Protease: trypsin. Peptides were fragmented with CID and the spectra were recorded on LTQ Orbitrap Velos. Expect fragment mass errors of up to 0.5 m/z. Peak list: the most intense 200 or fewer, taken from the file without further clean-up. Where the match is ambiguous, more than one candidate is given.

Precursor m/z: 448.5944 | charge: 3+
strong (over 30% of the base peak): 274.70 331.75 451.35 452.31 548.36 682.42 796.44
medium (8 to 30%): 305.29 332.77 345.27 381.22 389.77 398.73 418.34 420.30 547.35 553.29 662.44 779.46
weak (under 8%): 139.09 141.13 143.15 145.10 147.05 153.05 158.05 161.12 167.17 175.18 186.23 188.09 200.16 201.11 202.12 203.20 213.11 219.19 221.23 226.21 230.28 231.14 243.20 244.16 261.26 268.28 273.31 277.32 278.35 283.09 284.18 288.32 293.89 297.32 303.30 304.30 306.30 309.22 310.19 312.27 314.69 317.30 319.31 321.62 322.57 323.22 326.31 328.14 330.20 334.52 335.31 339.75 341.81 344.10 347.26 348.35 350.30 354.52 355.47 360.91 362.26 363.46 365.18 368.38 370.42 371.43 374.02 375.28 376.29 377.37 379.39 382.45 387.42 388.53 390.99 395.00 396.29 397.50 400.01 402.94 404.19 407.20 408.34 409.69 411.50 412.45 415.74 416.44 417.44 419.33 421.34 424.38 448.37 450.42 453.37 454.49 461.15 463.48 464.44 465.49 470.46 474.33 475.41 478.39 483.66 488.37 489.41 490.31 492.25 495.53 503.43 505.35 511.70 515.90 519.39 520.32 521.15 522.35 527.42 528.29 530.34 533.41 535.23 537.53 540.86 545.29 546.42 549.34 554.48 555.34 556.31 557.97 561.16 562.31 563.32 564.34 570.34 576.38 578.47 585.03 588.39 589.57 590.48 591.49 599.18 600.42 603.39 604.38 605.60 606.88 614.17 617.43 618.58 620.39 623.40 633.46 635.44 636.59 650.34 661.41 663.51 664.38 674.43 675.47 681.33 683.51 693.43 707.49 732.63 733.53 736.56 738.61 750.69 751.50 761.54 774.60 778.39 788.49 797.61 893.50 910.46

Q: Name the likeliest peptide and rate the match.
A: (itraq8)-GGEFTPK(itraq8), 0.85

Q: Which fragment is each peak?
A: y2^2+ or b3^2+ (274.70); y2 or b3 (548.36); y1 (451.35); b5 or y4 (796.44); b5-H2O^2+ or y4-H2O^2+ (389.77); y4^2+ or b5^2+ (398.73); y4-NH3 (779.46); b1 (362.26)

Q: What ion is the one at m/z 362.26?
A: m/z: 362.26 | Ion: b1 | Description: the first residue (G), charge 1+